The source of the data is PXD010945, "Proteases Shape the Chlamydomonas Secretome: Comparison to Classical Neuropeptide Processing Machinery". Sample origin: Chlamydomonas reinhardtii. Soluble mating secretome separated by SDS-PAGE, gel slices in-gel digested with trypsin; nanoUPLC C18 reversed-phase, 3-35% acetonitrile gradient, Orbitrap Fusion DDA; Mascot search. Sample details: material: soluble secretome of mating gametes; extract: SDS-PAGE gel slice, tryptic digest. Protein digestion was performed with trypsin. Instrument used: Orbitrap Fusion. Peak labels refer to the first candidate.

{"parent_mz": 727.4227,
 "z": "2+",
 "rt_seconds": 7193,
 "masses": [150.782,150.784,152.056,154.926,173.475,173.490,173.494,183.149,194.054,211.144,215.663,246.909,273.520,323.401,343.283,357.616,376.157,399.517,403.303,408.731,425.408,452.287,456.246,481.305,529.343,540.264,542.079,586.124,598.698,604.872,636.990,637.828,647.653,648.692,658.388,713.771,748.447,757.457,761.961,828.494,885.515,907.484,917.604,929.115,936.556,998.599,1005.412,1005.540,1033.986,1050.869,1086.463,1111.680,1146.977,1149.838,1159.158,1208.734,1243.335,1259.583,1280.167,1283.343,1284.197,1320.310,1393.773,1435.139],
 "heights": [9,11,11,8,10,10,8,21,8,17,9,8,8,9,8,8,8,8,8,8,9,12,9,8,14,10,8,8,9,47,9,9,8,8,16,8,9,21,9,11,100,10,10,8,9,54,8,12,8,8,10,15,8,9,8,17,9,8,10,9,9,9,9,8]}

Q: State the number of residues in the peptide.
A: Residue count: 15.

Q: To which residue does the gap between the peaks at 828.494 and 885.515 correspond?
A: A residue mass of 57.021, that of glycine (G), matches the observed gap of 57.021.

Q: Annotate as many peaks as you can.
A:
529.343: y5+
658.388: y6+ +E
757.457: y7+ +V
828.494: y8+ +A
885.515: y9+ +G
998.599: y10+ +L
1111.680: y11+ +L
1208.734: y12+ +P
604.872: y12++
456.246: b5+
907.484: b10-H2O+
452.287: int(PLLGA)

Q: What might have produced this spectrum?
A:
- SSAPLLGAVEALVAR - 99%